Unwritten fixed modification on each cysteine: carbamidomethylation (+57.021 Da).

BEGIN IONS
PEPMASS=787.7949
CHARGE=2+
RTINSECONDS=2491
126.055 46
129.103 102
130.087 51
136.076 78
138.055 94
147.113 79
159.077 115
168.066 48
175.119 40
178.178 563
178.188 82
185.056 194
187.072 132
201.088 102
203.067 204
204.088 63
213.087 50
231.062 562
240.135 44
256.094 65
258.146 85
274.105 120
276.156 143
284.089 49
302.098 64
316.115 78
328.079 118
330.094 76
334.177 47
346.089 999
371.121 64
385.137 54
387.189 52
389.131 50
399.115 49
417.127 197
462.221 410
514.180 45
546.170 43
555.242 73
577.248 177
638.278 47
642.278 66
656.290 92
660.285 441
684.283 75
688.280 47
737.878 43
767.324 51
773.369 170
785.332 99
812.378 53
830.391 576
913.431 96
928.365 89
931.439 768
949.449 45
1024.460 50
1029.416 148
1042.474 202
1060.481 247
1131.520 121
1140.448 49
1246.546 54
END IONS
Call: DDDAETGLT(ph)DGEEK
How sure: 99%
Molecular formula: C58H92N15O34P | Intensity explained: 69% | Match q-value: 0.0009 | Neutral mass: 1573.575 Da
Ions assigned:
y1: 147.113
y2: 276.156
y4: 462.221
y5: 577.248
y8: 928.365
y9: 1029.416
b2: 231.062
b3: 346.089
b4: 417.127
b5: 546.170
y1-H2O: 129.103
y1-NH3: 130.087
y2-H2O: 258.146
y3-H2O: 387.189
y6-H3PO4: 660.285
y7-H3PO4: 773.369
y8-H3PO4: 830.391
y9-H3PO4: 931.439
y10-H3PO4: 1060.481
y10-H2O: 1140.448
y11-H3PO4: 1131.520
y12-H3PO4: 1246.546
b3-H2O: 328.079
b4-H2O: 399.115
a2: 203.067
a4: 389.131
internal TG: 159.077
internal DA: 187.072
internal AE: 201.088
internal DDA: 302.098
internal DAE: 316.115

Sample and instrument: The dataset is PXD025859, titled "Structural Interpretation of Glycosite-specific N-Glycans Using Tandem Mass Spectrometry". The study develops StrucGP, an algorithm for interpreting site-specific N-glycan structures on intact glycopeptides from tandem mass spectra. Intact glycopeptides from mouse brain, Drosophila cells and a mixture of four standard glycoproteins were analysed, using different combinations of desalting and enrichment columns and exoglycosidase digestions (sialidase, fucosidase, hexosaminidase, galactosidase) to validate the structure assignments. Recorded for this sample: organism: Mus musculus; material: brain; treatment: fucosidase. Enzymatic digestion was performed using trypsin. The instrument in this experiment was Orbitrap Fusion Lumos; ions were fragmented by HCD.